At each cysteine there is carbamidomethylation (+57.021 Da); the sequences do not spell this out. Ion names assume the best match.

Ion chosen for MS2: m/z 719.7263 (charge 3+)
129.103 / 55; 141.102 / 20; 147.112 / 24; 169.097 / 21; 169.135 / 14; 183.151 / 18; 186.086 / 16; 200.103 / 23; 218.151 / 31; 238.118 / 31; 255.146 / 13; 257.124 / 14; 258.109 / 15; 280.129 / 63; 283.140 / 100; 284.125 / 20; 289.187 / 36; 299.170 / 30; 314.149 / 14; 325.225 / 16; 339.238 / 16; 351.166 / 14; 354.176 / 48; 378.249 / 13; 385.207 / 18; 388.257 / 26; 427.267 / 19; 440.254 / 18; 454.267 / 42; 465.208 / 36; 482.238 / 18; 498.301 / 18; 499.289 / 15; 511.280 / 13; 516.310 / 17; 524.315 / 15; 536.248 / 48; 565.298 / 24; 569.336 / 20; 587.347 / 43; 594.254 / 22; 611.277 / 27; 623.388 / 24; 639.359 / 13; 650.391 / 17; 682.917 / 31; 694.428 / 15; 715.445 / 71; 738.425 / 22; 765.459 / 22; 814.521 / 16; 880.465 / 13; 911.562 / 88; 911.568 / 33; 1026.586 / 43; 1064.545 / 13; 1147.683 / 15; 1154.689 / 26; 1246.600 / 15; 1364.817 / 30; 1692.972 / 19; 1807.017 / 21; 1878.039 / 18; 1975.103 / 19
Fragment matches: 147.112 y1 +K, 218.151 y2 +A, 289.187 y3 +A, 388.257 y4 +V, 516.310 y5 +Q, 587.347 y6 +A, 715.445 y7 +K, 814.521 y8 +V, 911.568 y9 +P, 1026.586 y10 +D, 1154.689 y11 +K, 1364.817 y13 +PI, 682.917 y13 2+, 1692.972 y16 +AQE, 1807.017 y17 +N, 1878.039 y18 +A, 1975.103 y19 +P, 280.129 b3 +[Gln->pyro-Glu]-QAP, 351.166 b4 +A, 465.208 b5 +N, 536.248 b6 +A, 1246.600 b12, 129.103 y1-H2O, 499.289 y5-NH3, 569.336 y11-NH3 2+, 738.425 y14-H2O 2+, 141.102 int(AP-CO), 169.097 int(AP), 186.086 int(AN), 200.103 int(AQ), 257.124 int(ANA), 258.109 int(QE), 283.140 int(PAN), 299.170 int(AQV), 314.149 int(NAQ), 325.225 int(PVK), 339.238 int(PIK), 354.176 int(APAN), 427.267 int(VKAQ), 440.254 int(KDPV), 454.267 int(PIKD), 482.238 int(PANAQ), 611.277 int(PANAQE), 623.388 int(PVKAQV), 650.391 int(PIKDPV)
Candidate peptides: {"[Gln->pyro-Glu]-QAPANAQEPIKDPVKAQVAAK": "high, 99%"}
Calculated mass: 2156.1590 Da
Mass error: -0.9 ppm
Intensity explained: 76%
Bonds covered: 17 of 20
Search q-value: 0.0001
Measured neutral mass: 2156.157 Da

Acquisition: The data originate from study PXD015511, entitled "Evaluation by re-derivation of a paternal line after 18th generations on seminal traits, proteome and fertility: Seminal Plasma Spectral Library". Origin (species): Oryctolagus cuniculus. Sample conditions: strain: paternal line R; material: seminal plasma; extract: 1D SDS-PAGE gel slices, in-gel trypsin digest. The proteins underwent trypsin digestion. Analysis was carried out on TripleTOF 5600.